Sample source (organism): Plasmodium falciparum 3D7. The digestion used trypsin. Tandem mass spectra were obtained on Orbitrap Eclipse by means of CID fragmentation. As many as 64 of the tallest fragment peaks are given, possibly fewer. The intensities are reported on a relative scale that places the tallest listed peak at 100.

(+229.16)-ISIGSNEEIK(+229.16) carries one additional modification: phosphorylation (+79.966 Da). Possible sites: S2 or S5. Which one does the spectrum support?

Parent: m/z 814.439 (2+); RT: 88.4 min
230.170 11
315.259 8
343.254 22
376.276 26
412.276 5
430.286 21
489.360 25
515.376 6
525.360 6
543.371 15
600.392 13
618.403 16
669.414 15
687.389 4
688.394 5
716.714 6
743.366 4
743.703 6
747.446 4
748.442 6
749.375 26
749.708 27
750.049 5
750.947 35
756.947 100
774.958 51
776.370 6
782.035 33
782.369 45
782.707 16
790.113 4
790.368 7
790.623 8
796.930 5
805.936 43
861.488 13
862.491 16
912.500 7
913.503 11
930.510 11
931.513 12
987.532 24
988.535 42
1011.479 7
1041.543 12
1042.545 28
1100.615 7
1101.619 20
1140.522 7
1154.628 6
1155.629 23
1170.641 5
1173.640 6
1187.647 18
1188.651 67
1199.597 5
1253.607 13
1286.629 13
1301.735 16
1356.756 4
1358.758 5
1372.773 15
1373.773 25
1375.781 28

Assigned site S5: (+229.16)-ISIGS(+79.97)NEEIK(+229.16). A fit to b2 at 430.286 and b3 at 543.371 is obtained with S5 and not with S2.

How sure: almost certain
Peak assignments: 230.170 -> whole tag, 315.259 -> a1, 343.254 -> b1, 376.276 -> y1, 412.276 -> b2-H2O, 430.286 -> b2, 489.360 -> y2, 515.376 -> a3, 525.360 -> b3-H2O, 543.371 -> b3, 600.392 -> b4, 618.403 -> y3, 669.414 -> b5-H3PO4, 747.446 -> y4, 749.375 -> b5-H2O, 861.488 -> y5, 912.500 -> b7-H3PO4, 930.510 -> y6-H3PO4, 931.513 -> y6-H3PO4 M+1, 987.532 -> y7-H3PO4, 1041.543 -> b8-H3PO4, 1100.615 -> y8-H3PO4, 1154.628 -> b9-H3PO4, 1187.647 -> y9-H3PO4